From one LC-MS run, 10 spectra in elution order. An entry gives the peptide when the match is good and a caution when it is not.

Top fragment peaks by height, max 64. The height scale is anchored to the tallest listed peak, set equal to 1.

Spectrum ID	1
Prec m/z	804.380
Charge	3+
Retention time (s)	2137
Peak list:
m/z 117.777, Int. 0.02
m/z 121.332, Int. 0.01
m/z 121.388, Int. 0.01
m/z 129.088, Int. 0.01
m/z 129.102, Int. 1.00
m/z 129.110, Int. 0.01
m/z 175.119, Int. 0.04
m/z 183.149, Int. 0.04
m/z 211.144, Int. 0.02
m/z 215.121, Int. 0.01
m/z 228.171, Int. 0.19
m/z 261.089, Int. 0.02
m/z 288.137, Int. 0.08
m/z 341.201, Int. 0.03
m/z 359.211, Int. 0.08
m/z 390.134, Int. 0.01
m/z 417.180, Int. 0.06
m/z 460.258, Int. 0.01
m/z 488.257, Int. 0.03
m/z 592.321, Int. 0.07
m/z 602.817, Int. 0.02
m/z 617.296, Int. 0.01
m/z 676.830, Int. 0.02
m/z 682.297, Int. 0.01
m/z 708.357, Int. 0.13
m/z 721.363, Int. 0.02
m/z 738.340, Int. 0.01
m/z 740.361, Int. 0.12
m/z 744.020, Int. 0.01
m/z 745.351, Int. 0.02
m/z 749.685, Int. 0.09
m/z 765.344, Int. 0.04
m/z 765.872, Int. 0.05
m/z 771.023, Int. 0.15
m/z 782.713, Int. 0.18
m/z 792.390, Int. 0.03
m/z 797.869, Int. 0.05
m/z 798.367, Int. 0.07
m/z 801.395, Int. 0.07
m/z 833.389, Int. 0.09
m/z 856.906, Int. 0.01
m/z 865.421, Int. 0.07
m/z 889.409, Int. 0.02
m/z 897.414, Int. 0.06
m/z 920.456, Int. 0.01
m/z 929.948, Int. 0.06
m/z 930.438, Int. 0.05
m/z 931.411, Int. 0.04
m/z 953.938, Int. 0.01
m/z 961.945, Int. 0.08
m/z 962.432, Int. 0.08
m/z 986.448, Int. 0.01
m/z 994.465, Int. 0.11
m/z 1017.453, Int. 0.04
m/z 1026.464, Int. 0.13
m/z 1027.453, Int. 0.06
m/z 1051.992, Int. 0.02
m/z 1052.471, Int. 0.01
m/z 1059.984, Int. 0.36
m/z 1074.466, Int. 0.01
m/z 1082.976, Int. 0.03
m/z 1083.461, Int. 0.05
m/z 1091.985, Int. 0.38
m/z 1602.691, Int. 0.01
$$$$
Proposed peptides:
* VKMEEQADQM[Oxidation]RQQAEAFQAR via the M+1 peak [secure, 99%]
Mods: oxidation on M10; Calculated monoisotopic mass: 2409.1165 Da
Ion assignments:
  175.119 y1
  211.144 b2-NH3
  228.171 b2
  341.201 b3-H2O
  359.211 b3
  390.134 internal MEE
  460.258 a4
  488.257 b4
  592.321 y5
  602.817 y10++
  617.296 b5
  708.357 y12-CH4SO++
  721.363 y6
  740.361 y12++
  745.351 b6
  765.872 y13-CH4SO++
  771.023 y19+++
  782.713 prec-CH4SO+++
  792.390 y7
  797.869 y13++
  798.367 prec-NH3+++
  801.395 y14-CH4SO++
  833.389 y14++
  865.421 y15-CH4SO++
  897.414 y15++
  920.456 y8
  929.948 y16-CH4SO++
  931.411 b8
  961.945 y16++
  994.465 y17-CH4SO++
  1017.453 y17-H2O++
  1026.464 y17++
  1059.984 y18-CH4SO++
  1074.466 b18-NH3++
  1082.976 b18++
  1083.461 y18-NH3++
  1091.985 y18++

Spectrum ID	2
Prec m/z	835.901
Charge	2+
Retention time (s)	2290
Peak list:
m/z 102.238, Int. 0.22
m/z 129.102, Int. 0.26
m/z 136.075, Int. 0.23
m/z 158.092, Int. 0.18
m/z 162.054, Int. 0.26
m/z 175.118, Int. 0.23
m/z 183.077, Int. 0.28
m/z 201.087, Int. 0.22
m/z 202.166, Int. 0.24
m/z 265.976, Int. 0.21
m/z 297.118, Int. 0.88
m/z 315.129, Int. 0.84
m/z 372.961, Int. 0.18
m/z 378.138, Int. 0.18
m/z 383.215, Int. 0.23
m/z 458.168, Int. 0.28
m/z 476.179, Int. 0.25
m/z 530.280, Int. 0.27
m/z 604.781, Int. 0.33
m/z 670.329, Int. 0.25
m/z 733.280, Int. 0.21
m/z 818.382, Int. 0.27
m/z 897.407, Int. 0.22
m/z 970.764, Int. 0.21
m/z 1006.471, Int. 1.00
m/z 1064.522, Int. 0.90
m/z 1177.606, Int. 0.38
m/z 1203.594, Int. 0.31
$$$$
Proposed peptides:
* EANYKGADKYFHAR via the M+1 peak [uncertain, 40%]
* EAN[Deamidated]YKGADKYFHAR [outside chance, 35%]
Ion assignments for the leading candidate:
  136.075 imm Y
  158.092 y1-NH3
  175.118 y1
  183.077 b2-H2O
  201.087 b2
  297.118 b3-H2O
  315.129 b3
  383.215 y3
  530.280 y4
  1064.522 y9

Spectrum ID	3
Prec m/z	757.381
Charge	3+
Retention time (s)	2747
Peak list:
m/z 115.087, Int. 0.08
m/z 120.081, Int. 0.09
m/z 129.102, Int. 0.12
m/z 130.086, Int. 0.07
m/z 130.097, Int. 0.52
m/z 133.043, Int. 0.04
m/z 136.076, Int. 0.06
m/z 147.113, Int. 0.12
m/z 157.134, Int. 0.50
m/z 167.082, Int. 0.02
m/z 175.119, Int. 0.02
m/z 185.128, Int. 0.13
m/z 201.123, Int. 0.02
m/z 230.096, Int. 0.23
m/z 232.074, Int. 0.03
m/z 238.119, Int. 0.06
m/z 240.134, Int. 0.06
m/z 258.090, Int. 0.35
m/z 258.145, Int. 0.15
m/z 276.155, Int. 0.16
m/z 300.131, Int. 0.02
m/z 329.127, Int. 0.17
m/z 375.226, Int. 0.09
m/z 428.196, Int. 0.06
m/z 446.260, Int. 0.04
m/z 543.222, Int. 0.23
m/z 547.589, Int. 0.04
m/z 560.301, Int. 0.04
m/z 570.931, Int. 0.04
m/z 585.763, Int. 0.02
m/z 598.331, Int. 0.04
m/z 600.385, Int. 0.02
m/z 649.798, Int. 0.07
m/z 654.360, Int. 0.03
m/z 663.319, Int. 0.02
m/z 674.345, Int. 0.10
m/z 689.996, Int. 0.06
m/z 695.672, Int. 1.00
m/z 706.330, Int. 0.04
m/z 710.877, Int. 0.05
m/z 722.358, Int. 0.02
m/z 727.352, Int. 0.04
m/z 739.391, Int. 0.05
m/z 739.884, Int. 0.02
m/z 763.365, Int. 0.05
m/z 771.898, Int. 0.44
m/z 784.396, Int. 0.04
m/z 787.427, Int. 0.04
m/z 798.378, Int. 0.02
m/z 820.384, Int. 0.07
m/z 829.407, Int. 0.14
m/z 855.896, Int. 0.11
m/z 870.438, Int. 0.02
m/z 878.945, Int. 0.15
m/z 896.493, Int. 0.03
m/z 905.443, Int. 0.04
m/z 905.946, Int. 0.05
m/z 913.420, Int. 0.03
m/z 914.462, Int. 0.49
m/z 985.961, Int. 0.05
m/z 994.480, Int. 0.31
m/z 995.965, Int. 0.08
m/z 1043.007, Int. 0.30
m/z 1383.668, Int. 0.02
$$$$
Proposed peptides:
* ALPC[Carbamidomethyl]AVDVRDEQQINNAVEK via the M+1 peak [secure, 99%]
Mods: carbamidomethylation on C4; Calculated monoisotopic mass: 2268.1168 Da
Ion assignments:
  129.102 y1-H2O
  130.086 y1-NH3
  133.043 imm C(cam)
  147.113 y1
  157.134 a2
  185.128 b2
  230.096 internal PC[Carbamidomethyl]-CO
  232.074 internal C[Carbamidomethyl]A
  258.090 internal PC[Carbamidomethyl]
  258.145 y2-H2O
  276.155 y2
  300.131 internal NNA
  329.127 internal PC[Carbamidomethyl]A
  375.226 y3
  428.196 internal PC[Carbamidomethyl]AV
  446.260 y4
  543.222 internal PC[Carbamidomethyl]AVD
  560.301 y5
  663.319 y17+++
  674.345 y6
  695.672 y18+++
  722.358 y12++
  727.352 b7
  771.898 y13++
  787.427 y7
  829.407 y14++
  870.438 y15-NH3++
  878.945 y15++
  905.946 y16-NH3++
  914.462 y16++
  985.961 y17-NH3++
  994.480 y17++
  1043.007 y18++

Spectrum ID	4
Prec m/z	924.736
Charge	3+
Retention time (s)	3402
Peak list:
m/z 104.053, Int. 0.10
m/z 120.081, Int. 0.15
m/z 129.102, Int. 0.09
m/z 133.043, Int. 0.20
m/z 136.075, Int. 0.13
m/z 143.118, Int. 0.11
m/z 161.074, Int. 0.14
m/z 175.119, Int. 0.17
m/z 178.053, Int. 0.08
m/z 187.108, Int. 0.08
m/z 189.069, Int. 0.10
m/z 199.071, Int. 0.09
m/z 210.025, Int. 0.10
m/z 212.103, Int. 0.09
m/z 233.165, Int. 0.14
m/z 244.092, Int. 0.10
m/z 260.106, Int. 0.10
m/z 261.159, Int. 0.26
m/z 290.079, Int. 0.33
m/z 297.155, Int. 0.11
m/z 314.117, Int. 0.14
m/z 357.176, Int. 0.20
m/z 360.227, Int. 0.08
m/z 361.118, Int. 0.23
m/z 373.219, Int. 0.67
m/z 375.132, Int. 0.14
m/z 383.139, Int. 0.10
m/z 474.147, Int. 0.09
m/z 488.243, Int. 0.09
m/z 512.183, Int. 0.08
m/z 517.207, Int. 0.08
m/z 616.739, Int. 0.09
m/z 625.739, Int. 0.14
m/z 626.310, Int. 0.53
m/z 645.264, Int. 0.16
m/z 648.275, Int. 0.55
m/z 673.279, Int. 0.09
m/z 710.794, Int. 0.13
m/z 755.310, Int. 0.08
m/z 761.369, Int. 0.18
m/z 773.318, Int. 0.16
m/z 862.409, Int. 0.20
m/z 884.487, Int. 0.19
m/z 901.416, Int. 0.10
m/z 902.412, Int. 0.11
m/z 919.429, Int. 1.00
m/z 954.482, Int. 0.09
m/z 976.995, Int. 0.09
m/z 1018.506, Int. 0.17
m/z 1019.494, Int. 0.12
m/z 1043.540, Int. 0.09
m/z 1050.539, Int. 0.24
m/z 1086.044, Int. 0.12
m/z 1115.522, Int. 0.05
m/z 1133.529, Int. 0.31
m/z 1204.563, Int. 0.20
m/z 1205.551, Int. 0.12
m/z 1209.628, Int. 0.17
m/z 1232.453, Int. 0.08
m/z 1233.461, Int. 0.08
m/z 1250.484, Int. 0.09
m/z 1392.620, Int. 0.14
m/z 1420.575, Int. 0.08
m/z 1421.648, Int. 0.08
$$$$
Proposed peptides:
* QDLC[Carbamidomethyl]GAQTC[Carbamidomethyl]DTLGM[Oxidation]ADVGTIC[Carbamidomethyl]DPTR via the M+1 peak [probable, 90%]
Mods: carbamidomethylation on C4, carbamidomethylation on C9, oxidation on M14 and carbamidomethylation on C21; Calculated monoisotopic mass: 2770.1667 Da
Ion assignments:
  104.053 imm M
  133.043 imm C(cam)
  175.119 y1
  244.092 b2
  357.176 b3
  373.219 y3
  488.243 y4
  517.207 b4
  645.264 b6
  648.275 y5
  755.310 b7-H2O
  761.369 y6
  773.318 b7
  862.409 y7
  901.416 y8-H2O
  902.412 y8-NH3
  919.429 y8
  1018.506 y9
  1115.522 y10-H2O
  1133.529 y10
  1204.563 y11
  1232.453 b11-H2O
  1233.461 b11-NH3
  1250.484 b11
  1420.575 b13

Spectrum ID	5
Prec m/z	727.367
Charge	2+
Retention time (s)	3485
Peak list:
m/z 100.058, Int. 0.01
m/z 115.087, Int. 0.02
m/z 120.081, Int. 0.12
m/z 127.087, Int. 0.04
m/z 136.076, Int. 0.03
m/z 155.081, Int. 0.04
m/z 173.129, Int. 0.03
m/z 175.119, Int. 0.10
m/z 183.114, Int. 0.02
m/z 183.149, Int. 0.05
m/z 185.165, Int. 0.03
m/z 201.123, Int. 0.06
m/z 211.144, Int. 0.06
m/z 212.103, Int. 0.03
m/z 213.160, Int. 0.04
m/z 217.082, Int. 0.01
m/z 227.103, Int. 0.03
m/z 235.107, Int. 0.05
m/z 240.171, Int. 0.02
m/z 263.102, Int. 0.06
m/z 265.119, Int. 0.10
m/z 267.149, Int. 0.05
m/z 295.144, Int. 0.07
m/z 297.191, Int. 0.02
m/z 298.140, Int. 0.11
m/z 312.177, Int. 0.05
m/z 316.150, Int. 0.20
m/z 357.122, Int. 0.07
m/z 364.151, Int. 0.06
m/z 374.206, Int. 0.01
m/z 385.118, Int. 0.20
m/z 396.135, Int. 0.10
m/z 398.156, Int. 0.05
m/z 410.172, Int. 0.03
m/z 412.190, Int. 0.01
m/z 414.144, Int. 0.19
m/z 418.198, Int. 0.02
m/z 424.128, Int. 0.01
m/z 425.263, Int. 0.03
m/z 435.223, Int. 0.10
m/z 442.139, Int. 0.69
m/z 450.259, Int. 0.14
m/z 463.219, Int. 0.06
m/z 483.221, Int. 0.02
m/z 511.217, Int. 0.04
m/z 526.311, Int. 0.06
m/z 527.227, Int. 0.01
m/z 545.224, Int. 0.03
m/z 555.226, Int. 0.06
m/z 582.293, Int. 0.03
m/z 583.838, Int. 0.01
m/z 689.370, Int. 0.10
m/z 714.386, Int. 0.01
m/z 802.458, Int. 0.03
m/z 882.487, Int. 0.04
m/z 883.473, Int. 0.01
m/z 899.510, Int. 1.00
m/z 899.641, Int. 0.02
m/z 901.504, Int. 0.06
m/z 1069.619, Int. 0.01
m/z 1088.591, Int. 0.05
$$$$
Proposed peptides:
* C[Pyro-carbamidomethyl]SGPGLPLYTLHR [favoured, 70%]
Ion assignments:
  127.087 internal GP-CO
  136.076 imm Y
  155.081 internal GP
  175.119 y1
  183.149 internal LP-CO
  211.144 internal LP
  212.103 internal GPG
  265.119 internal YT
  312.177 y2
  357.122 a4
  374.206 internal PLY
  385.118 b4
  414.144 a5
  424.128 b5-H2O
  425.263 y3
  442.139 b5
  450.259 y7++
  526.311 y4
  527.227 a6
  555.226 b6
  583.838 y10++
  689.370 y5
  802.458 y6
  882.487 y7-NH3
  899.510 y7
  1069.619 y9

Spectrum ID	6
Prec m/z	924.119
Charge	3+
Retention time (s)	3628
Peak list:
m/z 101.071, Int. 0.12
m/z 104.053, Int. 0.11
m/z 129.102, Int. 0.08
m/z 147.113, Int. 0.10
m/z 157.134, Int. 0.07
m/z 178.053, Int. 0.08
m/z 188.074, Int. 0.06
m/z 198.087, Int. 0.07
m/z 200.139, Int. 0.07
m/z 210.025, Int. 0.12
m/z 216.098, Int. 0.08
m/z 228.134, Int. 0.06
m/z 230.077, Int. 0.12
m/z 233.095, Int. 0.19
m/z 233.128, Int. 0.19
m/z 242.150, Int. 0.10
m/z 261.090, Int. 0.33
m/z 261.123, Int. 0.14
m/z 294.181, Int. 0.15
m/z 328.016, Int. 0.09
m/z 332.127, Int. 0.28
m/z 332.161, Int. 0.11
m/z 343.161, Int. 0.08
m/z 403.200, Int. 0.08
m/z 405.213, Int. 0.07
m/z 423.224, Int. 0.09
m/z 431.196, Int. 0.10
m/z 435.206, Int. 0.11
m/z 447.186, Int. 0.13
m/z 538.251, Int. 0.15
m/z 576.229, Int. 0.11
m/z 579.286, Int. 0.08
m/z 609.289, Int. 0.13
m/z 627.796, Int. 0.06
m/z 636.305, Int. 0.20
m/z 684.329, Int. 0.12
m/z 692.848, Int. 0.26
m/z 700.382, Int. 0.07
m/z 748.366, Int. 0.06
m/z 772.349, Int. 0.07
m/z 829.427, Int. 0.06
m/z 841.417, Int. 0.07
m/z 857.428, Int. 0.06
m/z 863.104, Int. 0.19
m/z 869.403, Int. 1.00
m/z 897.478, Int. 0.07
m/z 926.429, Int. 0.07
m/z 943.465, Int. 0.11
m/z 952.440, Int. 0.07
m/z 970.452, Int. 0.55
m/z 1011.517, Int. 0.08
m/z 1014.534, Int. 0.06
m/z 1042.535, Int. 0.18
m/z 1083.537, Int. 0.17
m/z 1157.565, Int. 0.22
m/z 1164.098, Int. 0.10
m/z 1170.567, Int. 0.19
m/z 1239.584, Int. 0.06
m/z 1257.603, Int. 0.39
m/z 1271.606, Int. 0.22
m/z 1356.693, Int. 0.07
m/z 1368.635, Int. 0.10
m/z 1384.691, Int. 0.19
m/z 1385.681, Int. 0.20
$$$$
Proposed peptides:
* MEAVLRENVDNLQSSLTPYADEFK via the M+1 peak [secure, 99%]
Mods: none; Calculated monoisotopic mass: 2768.3327 Da
Ion assignments:
  101.071 imm Q
  104.053 imm M
  129.102 y1-H2O
  147.113 y1
  198.087 internal QS-H2O
  200.139 internal NL-CO
  216.098 internal QS
  228.134 internal NL
  230.077 internal DN
  233.095 a2
  233.128 internal PY-CO
  242.150 internal LQ
  261.090 b2
  261.123 internal PY
  294.181 y2
  332.127 b3
  332.161 internal PYA
  343.161 internal ENV
  403.200 a4
  405.213 y3-H2O
  423.224 y3
  431.196 b4
  435.206 y7++
  447.186 internal PYAD
  538.251 y4
  576.229 internal PYADE
  579.286 b10++
  609.289 y5
  627.796 b11-NH3++
  636.305 b11++
  684.329 b12-NH3++
  692.848 b12++
  700.382 b6
  748.366 b13-NH3++
  772.349 y6
  829.427 b7
  869.403 y7
  943.465 b8
  952.440 y8-H2O
  970.452 y8
  1014.534 a9
  1042.535 b9
  1083.537 y9
  1157.565 b10
  1170.567 y10
  1239.584 y11-H2O
  1257.603 y11
  1271.606 b11
  1356.693 a12
  1368.635 y12-NH3
  1384.691 b12

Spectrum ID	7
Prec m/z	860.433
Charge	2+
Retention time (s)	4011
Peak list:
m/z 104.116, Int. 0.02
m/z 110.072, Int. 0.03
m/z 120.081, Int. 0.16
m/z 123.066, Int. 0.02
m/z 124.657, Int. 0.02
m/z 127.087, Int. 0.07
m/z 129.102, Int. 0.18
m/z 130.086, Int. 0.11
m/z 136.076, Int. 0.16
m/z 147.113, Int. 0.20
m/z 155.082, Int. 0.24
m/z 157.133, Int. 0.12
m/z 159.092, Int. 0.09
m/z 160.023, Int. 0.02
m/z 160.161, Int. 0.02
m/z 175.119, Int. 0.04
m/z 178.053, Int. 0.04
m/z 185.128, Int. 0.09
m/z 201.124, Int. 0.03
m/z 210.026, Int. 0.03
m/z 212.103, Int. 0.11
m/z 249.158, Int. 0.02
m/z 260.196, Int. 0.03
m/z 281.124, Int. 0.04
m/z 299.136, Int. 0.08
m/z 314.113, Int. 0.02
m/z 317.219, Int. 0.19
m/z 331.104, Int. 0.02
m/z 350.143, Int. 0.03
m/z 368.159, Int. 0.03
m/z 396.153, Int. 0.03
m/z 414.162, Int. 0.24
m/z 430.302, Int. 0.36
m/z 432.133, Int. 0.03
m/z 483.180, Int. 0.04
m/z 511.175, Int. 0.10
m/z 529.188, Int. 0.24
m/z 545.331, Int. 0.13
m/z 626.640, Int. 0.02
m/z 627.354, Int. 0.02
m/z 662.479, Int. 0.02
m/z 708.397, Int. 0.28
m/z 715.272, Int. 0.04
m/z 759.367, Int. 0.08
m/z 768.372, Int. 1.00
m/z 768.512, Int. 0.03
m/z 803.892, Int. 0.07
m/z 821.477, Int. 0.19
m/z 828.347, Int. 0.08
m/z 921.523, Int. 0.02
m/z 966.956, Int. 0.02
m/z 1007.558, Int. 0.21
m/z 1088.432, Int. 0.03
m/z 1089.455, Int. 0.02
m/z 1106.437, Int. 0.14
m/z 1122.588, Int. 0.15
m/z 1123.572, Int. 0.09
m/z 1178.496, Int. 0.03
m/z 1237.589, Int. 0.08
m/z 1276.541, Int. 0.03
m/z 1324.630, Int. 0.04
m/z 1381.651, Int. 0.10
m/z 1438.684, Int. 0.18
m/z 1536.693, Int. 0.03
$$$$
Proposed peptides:
* LAPGGSDDWIYDLGIK [secure, 99%]
Mods: none; Calculated monoisotopic mass: 1718.8516 Da
Ion assignments:
  127.087 internal PG-CO
  129.102 y1-H2O
  130.086 y1-NH3
  136.076 imm Y
  147.113 y1
  155.082 internal PG
  157.133 a2
  159.092 imm W
  185.128 b2
  212.103 internal PGG
  260.196 y2
  299.136 internal PGGS
  317.219 y3
  414.162 internal PGGSD
  430.302 y4
  529.188 internal PGGSDD
  545.331 y5
  708.397 y6
  759.367 y14-H2O++
  768.372 y14++
  803.892 y15++
  821.477 y7
  1007.558 y8
  1122.588 y9
  1324.630 y11
  1381.651 y12
  1438.684 y13

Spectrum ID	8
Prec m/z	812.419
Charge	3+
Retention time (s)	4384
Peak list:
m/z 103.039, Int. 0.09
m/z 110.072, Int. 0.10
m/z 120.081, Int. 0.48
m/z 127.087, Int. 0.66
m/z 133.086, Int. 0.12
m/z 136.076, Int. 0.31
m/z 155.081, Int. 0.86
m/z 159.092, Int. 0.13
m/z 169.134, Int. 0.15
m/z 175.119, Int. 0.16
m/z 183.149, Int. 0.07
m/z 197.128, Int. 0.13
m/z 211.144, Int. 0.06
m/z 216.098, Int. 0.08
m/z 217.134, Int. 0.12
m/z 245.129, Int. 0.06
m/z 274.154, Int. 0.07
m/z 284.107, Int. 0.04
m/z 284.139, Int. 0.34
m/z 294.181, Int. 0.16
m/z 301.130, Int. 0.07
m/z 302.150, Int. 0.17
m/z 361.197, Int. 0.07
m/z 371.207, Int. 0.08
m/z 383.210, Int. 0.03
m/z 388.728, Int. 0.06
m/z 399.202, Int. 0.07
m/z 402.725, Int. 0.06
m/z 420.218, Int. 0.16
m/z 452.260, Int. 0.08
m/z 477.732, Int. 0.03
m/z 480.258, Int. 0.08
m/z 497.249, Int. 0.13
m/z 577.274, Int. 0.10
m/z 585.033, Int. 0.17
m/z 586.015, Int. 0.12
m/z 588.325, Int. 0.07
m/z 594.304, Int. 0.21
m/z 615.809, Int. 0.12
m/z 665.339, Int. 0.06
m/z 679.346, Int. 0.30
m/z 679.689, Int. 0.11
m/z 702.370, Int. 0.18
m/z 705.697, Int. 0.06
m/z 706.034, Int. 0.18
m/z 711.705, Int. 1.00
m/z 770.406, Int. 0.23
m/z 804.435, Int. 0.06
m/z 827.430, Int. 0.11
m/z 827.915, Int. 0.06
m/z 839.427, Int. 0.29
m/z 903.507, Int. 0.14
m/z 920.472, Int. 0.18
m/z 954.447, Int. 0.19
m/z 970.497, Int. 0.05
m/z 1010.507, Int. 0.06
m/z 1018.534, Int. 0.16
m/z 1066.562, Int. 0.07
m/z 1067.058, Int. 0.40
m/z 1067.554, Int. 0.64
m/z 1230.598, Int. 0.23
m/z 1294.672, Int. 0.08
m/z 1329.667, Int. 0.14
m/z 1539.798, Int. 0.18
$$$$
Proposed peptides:
* GPFPPVWNPIVYLDHNNLWR via the M+1 peak [secure, 99%]
Mods: none; Calculated monoisotopic mass: 2433.2382 Da
Ion assignments:
  110.072 imm H
  120.081 imm F
  127.087 a2
  136.076 imm Y
  155.081 b2
  159.092 imm W
  169.134 internal PV-CO
  175.119 y1
  183.149 internal PI-CO
  197.128 internal PV
  211.144 internal PI
  217.134 internal PF-CO
  245.129 internal PF
  274.154 a3
  284.139 b3-H2O
  294.181 internal PPV
  301.130 internal WN
  302.150 b3
  361.197 y2
  371.207 a4
  383.210 internal PVW
  399.202 b4
  420.218 y6++
  477.732 y7++
  480.258 internal PPVW
  497.249 internal PVWN
  588.325 y4
  594.304 internal PPVWN
  615.809 y9++
  665.339 y10++
  702.370 y5
  711.705 y17+++
  770.406 y12++
  827.430 y13++
  839.427 y6
  920.472 y14++
  954.447 y7
  1018.534 y16++
  1067.058 y17++
  1067.554 y8
  1230.598 y9
  1329.667 y10
  1539.798 y12

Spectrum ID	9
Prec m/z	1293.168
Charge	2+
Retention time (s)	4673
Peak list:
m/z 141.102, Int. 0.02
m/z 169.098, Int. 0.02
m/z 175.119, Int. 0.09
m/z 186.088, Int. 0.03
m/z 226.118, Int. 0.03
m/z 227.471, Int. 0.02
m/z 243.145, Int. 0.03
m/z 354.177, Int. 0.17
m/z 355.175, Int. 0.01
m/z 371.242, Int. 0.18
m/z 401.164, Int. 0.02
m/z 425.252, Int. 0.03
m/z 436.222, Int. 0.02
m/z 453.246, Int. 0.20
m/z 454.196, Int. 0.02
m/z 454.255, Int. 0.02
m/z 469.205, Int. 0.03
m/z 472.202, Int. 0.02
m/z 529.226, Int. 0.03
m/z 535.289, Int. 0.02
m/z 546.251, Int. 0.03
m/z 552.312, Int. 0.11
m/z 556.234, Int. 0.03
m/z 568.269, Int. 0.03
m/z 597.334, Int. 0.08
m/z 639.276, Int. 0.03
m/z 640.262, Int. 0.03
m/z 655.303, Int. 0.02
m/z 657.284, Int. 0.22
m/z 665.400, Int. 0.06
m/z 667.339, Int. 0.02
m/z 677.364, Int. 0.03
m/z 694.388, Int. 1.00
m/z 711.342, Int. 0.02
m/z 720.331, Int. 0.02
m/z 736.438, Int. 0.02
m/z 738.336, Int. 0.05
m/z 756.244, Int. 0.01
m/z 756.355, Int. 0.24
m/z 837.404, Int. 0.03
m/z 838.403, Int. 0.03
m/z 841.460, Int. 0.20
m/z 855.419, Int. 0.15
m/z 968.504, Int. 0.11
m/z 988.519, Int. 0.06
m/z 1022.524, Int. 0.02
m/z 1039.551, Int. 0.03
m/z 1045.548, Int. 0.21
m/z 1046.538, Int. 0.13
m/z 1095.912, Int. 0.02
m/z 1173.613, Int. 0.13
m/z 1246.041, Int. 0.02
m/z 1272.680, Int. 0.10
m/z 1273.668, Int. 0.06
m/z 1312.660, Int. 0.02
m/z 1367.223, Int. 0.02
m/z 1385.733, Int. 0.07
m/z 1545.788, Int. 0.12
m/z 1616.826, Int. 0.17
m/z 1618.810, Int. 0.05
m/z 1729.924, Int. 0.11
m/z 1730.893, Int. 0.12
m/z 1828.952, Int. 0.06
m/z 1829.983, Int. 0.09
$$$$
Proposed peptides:
* TSDPAGQVVIAC[Carbamidomethyl]LVQGFFPPEPVR via the M+1 peak [secure, 99%]
Mods: carbamidomethylation on C12; Calculated monoisotopic mass: 2583.3155 Da
Ion assignments:
  141.102 internal PA-CO
  169.098 internal PA
  175.119 y1
  186.088 internal GQ
  226.118 internal PAG
  354.177 internal PAGQ
  371.242 y3
  401.164 b4
  453.246 internal PAGQV
  454.196 b5-H2O
  472.202 b5
  529.226 b6
  552.312 internal PAGQVV
  597.334 y5
  639.276 b7-H2O
  640.262 b7-NH3
  657.284 b7
  677.364 y6-NH3
  694.388 y6
  738.336 b8-H2O
  756.355 b8
  837.404 b9-H2O
  838.403 b9-NH3
  841.460 y7
  855.419 b9
  968.504 b10
  988.519 y8
  1022.524 b11-NH3
  1039.551 b11
  1045.548 y9
  1173.613 y10
  1272.680 y11
  1312.660 b13
  1385.733 y12
  1545.788 y13
  1616.826 y14
  1729.924 y15
  1828.952 y16

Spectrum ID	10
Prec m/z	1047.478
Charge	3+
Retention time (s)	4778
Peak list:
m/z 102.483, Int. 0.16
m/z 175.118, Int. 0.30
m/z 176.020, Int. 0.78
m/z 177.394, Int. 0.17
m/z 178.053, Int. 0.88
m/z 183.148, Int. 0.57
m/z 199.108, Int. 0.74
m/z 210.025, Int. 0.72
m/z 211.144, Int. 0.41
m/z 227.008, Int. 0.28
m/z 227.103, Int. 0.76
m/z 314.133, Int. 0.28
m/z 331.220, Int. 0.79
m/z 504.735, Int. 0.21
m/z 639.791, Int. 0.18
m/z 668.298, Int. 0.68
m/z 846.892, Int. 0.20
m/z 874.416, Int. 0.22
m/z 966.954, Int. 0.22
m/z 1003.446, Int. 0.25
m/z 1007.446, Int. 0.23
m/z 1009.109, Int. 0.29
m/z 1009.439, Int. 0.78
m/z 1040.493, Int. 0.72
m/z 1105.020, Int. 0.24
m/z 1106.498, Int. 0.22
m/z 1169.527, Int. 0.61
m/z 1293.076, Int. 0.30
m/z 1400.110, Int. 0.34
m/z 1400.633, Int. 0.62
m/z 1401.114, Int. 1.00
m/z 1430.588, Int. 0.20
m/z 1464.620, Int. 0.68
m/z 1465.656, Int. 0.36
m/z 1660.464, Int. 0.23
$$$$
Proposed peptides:
* LPESENMEEFWANLIGGVDMVTDDDRR via the M+2 peak [probable, 90%]
Mods: none; Calculated monoisotopic mass: 3137.4070 Da
Ion assignments:
  175.118 y1
  183.148 a2
  211.144 b2
  314.133 internal PES
  331.220 y2
  639.791 y11++
  668.298 y12++
  966.954 y17++
  1007.446 y8
  1009.109 y26+++
  1009.439 y26+++ M+1
  1040.493 y18++
  1105.020 y19++
  1169.527 y20++
  1400.110 y24++
  1464.620 y25++

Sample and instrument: The sample was taken from Felis catus. Sample conditions: strain: domestic short hair; material: kidney; health: AA amyloidosis with renal failure; setting: animal shelter. The protease here was trypsin. The spectra come from Q Exactive, and fragmentation was by HCD.